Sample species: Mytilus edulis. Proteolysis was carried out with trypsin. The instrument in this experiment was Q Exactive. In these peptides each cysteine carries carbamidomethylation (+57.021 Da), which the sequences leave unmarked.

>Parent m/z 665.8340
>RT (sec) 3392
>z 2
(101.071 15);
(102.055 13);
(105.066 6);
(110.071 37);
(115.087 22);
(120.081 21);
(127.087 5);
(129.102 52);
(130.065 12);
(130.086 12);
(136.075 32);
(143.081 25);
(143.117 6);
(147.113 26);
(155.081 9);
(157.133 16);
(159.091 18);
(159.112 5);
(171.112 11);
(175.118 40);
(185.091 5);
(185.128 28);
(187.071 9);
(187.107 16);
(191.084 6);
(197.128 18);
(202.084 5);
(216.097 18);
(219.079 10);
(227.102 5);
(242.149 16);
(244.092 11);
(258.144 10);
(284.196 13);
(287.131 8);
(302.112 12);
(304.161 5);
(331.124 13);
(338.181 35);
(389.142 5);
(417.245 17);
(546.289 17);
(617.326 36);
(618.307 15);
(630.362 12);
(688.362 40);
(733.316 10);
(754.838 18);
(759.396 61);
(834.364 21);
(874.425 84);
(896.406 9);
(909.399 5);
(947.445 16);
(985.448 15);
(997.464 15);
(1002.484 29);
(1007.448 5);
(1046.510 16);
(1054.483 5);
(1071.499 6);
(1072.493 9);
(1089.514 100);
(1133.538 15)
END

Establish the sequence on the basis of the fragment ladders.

The precursor is at m/z 665.8340, its charge is 2+, and its neutral mass is 1329.653 Da.

y fragments, read from the C-terminus, starting with one water and one proton (19.018):
y1 175.118: +156.100 = R
y2 304.161: +129.043 = E
y3 417.245: +113.084 = L/I
y4 546.289: +129.044 = E
y5 617.326: +71.037 = A
y6 688.362: +71.036 = A
y7 759.396: +71.034 = A
y8 874.425: +115.029 = D
y9 1002.484: +128.059 = Q
y10 1089.514: +87.030 = S
Remainder from the last y ion to MH+: 241.15 = maybe L/I + Q; order not shown

The b-ion series, read from the N-terminus, with a start of 1.007 (one proton):
b2 143.081: +142.074 = maybe A + A
b3 242.149: +99.068 = V

Reading, N- to C-terminus: (142.074 Da)VSQDAAAELER (unresolved stretches are given as masses). L stands for leucine or isoleucine, which have the same mass.

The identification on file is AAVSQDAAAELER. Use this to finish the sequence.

142.074 Da is AA, whose residues add up to 142.074.
The peptide's calculated mass is 1329.652 Da.

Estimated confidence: 99%
Ion assignments: 175.118 -> y_1, 304.161 -> y_2, 417.245 -> y_3, 546.289 -> y_4, 617.326 -> y_5, 688.362 -> y_6, 759.396 -> y_7, 874.425 -> y_8, 1002.484 -> y_9, 1089.514 -> y_10, 143.081 -> b_2, 242.149 -> b_3, 287.131 -> y_2-NH3, 985.448 -> y_9-NH3, 1071.499 -> y_10-H2O, 1072.493 -> y_10-NH3, 896.406 -> b_10-H2O, 115.087 -> a_2, 143.117 -> int. AV-CO, 159.112 -> int. VS-CO, 171.112 -> int. AV, 187.071 -> int. DA, 187.107 -> int. VS, 216.097 -> int. SQ, 244.092 -> int. QD, 258.144 -> int. AVS, 331.124 -> int. SQD, 101.071 -> immonium Q, 102.055 -> immonium E